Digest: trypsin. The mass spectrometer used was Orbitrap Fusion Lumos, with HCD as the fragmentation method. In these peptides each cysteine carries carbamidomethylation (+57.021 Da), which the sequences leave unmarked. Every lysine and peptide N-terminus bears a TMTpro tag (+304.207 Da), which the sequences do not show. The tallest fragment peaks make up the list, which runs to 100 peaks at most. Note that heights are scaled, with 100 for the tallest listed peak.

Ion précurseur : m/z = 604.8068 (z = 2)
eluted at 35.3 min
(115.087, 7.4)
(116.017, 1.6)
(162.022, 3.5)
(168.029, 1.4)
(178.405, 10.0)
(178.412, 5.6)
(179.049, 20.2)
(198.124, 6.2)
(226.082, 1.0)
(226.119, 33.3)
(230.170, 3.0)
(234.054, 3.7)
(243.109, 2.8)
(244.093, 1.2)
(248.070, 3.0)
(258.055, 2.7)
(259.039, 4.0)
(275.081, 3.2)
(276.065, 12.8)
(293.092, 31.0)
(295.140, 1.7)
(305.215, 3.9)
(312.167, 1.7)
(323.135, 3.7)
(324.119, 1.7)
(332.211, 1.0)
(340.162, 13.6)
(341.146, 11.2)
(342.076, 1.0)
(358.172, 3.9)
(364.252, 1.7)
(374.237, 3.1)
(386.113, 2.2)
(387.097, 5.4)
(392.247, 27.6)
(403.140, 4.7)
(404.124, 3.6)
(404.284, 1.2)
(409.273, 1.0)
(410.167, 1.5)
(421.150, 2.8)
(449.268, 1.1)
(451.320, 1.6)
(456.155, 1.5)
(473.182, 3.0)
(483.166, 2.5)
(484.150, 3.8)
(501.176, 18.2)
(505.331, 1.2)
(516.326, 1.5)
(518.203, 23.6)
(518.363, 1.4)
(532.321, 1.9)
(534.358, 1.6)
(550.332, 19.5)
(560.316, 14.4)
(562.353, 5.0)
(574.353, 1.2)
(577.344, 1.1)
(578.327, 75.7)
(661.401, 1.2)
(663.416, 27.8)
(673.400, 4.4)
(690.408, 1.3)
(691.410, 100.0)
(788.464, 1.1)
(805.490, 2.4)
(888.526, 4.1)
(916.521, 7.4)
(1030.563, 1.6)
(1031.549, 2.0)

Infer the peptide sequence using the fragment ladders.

Neutral precursor mass: 1207.599 Da, from m/z 604.8068 at charge 2+.

y series read C-terminus first; origin at water plus a proton (19.018):
y1 179.049: +160.031 = C(+57.02)
y2 293.092: +114.043 = N
y3 421.150: +128.058 = Q
y4 518.203: +97.053 = P
End of the y ladder to MH+: 690.40 = a gap, not read here

b series read N-terminus first; origin at a proton (1.007):
b1 392.247: +391.240 = S with the terminal +304.21
b2 578.327: +186.080 = W
b3 691.410: +113.083 = L/I
b4 788.464: +97.054 = P
b5 916.521: +128.057 = Q
b6 1030.563: +114.042 = N
What remains between the final b ion and the whole peptide (MH+, less water)? 160.03 = C(+57.02)

Result: SWLPQNC, 1207.598 Da (calculated). Caveat: nothing in these steps tells L from I.

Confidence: secure, 99%
Annotated peaks: 179.049 y1, 198.124 int. PQ-CO, 226.119 int. PQ, 243.109 int. QN, 275.081 y2-H2O, 276.065 y2-NH3, 293.092 y2, 305.215 cleaved tag, 340.162 int. PQN, 364.252 a1, 392.247 b1, 403.140 y3-H2O, 404.124 y3-NH3, 421.150 y3, 501.176 y4-NH3, 518.203 y4, 550.332 a2, 560.316 b2-H2O, 578.327 b2, 663.416 a3, 673.400 b3-H2O, 691.410 b3, 788.464 b4, 888.526 a5, 916.521 b5, 1030.563 b6